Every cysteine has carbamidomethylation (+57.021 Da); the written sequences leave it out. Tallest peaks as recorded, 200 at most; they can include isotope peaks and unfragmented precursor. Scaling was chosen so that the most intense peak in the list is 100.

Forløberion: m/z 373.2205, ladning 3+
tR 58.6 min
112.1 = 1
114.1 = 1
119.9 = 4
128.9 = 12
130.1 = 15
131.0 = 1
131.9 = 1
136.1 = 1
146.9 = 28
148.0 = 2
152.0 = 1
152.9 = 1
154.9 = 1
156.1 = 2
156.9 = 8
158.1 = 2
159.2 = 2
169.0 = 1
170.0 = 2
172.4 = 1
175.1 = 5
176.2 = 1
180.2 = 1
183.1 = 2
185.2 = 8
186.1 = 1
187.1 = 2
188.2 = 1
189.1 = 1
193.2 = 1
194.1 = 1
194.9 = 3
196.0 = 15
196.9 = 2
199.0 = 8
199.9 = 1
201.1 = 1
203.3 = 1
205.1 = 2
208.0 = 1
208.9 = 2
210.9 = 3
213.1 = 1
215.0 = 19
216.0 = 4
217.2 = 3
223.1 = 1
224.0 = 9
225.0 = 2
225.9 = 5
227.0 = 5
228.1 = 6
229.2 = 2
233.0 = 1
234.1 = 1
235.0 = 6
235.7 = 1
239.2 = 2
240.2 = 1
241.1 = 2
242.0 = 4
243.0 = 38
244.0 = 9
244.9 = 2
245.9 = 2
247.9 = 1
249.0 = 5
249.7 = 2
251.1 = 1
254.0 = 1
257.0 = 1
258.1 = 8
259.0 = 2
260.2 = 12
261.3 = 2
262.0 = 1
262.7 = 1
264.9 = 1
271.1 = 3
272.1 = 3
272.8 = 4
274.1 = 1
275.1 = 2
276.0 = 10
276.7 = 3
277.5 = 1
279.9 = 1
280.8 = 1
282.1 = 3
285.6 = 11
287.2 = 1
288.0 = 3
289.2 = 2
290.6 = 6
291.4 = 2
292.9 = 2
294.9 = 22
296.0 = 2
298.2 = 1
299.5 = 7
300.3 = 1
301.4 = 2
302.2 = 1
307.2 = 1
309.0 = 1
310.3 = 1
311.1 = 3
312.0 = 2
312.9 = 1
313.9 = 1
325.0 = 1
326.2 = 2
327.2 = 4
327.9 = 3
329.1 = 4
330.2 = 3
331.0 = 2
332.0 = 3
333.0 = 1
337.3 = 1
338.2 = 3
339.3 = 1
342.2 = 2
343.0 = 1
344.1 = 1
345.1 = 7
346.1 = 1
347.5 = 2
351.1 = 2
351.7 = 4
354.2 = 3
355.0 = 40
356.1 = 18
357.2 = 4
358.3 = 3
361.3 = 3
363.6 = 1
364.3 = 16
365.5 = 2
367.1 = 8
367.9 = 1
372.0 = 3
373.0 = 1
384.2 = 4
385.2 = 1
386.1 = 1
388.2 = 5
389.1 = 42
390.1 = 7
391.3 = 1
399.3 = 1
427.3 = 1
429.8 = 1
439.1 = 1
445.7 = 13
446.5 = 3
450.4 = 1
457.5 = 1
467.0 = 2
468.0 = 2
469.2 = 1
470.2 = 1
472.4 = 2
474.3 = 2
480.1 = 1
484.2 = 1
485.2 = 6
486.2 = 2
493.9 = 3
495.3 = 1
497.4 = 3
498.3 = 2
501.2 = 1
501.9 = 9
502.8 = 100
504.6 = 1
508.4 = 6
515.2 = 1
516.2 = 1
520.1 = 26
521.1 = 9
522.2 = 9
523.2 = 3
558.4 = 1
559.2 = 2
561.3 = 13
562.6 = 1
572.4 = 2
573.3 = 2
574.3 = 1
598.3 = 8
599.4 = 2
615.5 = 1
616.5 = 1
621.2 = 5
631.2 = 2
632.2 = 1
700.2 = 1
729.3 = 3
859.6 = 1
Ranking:
- INRLTMLEK [0.99]
Modifications: none
Elemental formula: C48H88N14O14S
Theoretical neutral mass: 1116.6325 Da
Precursor mass error: +6.4 ppm
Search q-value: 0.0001
Organism: Escherichia coli
Precursor neutral mass: 1116.640 Da
Order taken from the database: none
Annotation: 502.8 y8²⁺; 389.1 y3; 146.9 y1; 520.1 y4; 445.7 y7²⁺; 128.9 y1-H2O; 276.0 y2; 521.1 y4 isotope; 258.1 y2-H2O; 598.3 b5; 390.1 y3 isotope; 228.1 b2; 621.2 y5; 384.2 b3; 729.3 b6; 599.4 b5 isotope; 385.2 b3 isotope

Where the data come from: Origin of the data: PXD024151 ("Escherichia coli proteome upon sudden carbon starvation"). Organism(s): Escherichia coli. Experimental condition: material: cells. Digestion was done with trypsin. Setup: LTQ Orbitrap Elite, CID. Fragment tolerance: 0.5 m/z.